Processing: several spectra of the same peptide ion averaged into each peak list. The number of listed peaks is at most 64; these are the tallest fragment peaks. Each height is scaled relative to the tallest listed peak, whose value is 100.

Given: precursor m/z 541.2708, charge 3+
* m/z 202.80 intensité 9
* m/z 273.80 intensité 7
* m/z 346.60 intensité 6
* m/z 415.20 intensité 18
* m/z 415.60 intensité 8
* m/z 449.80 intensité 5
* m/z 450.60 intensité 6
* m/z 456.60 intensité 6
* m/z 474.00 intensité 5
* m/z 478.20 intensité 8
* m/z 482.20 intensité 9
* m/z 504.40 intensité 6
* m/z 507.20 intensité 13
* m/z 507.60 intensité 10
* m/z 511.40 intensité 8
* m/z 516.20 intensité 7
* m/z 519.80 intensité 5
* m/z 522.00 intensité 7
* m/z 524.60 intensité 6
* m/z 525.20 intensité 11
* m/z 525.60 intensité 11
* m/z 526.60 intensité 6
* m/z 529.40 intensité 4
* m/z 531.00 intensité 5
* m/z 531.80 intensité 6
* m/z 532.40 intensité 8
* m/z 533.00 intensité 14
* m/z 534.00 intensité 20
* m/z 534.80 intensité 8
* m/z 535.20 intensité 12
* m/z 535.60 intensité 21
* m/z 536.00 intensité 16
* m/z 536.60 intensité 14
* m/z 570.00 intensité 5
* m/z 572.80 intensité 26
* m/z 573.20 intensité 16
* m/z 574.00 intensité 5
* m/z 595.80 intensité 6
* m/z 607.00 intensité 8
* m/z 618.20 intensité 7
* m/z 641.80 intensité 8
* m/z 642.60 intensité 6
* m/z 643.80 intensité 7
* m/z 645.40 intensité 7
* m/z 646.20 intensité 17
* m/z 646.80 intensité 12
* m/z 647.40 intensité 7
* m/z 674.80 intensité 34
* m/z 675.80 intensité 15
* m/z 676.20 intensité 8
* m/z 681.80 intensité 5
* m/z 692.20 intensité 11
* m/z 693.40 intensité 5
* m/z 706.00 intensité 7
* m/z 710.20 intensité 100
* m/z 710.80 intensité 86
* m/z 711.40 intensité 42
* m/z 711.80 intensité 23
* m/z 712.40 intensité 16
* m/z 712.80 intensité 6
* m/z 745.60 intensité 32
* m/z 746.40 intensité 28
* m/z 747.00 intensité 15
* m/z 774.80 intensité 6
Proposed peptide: MAAGFMLAHPYGVTR
How sure: near certain, 99%
PTMs: none
Calculated mass: 1620.7905 Da
Share of listed intensity explained: 33%
Bonds covered: 8 of 14
Order not shown by the fragments: L7-H9, P10-Y11, G12-R15
Annotation: 415.20 y7++ or y4-NH3, 478.20 b5, 507.20 y9++, 535.60 parent-H2O+++, 572.80 y10++, 595.80 b11++, 646.20 y11++, 674.80 y12++, 692.20 y6, 710.20 y13++, 745.60 y14++

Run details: Derived from Danio rerio. The experiment used CID for fragmentation. The fragment scans are low resolution (about ±0.5 m/z).